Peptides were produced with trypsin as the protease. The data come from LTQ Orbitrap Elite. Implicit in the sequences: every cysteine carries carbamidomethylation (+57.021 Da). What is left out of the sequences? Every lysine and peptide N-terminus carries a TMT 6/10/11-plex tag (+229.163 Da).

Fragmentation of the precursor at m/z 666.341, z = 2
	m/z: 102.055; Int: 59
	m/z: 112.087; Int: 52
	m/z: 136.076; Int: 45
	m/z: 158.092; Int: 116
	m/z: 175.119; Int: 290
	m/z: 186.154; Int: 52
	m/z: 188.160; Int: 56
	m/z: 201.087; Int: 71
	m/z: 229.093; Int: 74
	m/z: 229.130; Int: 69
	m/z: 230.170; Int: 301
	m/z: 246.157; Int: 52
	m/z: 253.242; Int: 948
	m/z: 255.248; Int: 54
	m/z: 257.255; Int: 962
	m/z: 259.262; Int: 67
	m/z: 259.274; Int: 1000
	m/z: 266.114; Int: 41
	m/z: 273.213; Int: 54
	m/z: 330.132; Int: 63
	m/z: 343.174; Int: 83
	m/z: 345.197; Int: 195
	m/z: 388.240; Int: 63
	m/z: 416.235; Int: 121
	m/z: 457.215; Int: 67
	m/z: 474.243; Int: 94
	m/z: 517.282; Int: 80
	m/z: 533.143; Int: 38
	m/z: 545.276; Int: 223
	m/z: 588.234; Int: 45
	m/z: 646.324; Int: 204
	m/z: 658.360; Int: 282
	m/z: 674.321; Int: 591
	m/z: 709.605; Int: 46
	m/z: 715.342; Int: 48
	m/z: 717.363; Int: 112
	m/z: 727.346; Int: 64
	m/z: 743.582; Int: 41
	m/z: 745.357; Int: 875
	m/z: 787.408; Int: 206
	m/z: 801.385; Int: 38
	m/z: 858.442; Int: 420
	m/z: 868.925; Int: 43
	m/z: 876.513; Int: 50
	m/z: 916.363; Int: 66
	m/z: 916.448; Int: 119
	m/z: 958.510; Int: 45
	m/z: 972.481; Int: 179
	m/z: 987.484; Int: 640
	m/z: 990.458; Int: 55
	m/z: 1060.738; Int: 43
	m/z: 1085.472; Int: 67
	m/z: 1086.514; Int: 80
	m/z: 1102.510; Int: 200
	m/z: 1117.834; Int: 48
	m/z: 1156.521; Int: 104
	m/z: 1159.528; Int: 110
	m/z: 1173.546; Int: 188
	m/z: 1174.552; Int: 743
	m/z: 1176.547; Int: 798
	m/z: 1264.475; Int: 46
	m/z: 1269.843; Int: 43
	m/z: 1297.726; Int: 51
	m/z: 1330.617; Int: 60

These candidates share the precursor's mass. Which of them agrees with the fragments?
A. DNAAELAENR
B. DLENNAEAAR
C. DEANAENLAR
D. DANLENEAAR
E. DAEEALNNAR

The answer is E.

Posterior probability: 99%
What each peak is:
m/z 102.055: Imm-E
m/z 112.087: Imm-R-NH3
m/z 158.092: y1-NH3
m/z 175.119: y1
m/z 201.087: internal AE
m/z 229.093: internal NN
m/z 229.130: y2-NH3
m/z 230.170: whole tag
m/z 246.157: y2
m/z 330.132: internal AEE
m/z 343.174: y3-NH3
m/z 345.197: b1
m/z 388.240: a2
m/z 416.235: b2
m/z 457.215: y4-NH3
m/z 474.243: y4
m/z 517.282: a3
m/z 545.276: b3
m/z 646.324: a4
m/z 658.360: y6
m/z 674.321: b4
m/z 717.363: a5
m/z 727.346: b5-H2O
m/z 745.357: b5
m/z 787.408: y7
m/z 858.442: b6
m/z 916.448: y8
m/z 972.481: b7
m/z 987.484: y9
m/z 1086.514: b8